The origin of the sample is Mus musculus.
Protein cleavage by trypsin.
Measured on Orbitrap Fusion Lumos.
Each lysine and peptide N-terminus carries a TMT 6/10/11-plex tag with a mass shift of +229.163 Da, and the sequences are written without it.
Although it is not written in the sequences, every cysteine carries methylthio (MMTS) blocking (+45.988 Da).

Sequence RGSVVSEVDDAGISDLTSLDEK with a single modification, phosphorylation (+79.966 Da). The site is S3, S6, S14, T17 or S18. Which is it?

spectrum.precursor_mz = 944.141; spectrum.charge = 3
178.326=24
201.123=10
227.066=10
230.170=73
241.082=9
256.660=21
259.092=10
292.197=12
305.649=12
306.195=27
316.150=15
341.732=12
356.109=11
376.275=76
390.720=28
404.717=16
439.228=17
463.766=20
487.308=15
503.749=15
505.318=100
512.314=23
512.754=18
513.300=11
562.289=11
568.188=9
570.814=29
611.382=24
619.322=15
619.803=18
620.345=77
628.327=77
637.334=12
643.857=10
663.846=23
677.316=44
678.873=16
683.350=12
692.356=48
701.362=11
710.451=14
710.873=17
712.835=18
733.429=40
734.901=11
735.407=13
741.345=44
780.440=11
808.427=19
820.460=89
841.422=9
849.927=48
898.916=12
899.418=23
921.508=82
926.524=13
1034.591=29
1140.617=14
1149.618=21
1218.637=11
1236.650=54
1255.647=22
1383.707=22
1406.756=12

S3, not S6, is consistent with b3++ at 305.649, b5++ at 404.717 and b5 at 808.427. S3, not S14, is consistent with b10++ at 677.316, b12++ at 741.345 and y9 at 1236.650. Ion(s) b10++ at 677.316, y6 at 921.508 and y9 at 1236.650: match for S3, no match for T17. It is on S3, making the peptide RGS[+79.9663]VVSEVDDAGISDLTSLDEK.

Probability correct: 99%
Marked peaks:
505.32  y2
820.46  y5
921.51  y6
628.33  b10-H3PO4++
620.35  y3
376.28  y1
230.17  whole tag
1236.65  y9
849.93  b15-H3PO4++
692.36  b12-H3PO4++
677.32  b10++
741.35  b12++
733.43  y4
1034.59  y7
570.81  b9-H3PO4++
306.20  b4-H3PO4++
611.38  b4-H3PO4
663.85  b11-H3PO4++
899.42  b15++ iso1
512.31  b3-H3PO4
1255.65  b10-H3PO4
1383.71  b12-H3PO4
1149.62  y8
256.66  b3-H3PO4++
463.77  b7-H3PO4++
808.43  b5
619.80  b9++
712.84  b11++
512.75  b7++
439.23  b6-H2O++
404.72  b5++
316.15  int. VSE
503.75  b7-H2O++
487.31  y2-H2O
1140.62  b9-H3PO4
710.45  b5-H3PO4
926.52  b7-H3PO4
305.65  b3++
1406.76  y11
898.92  b15++
562.29  b8++
1218.64  y9-H2O
513.30  b8-H3PO4++
201.12  int. IS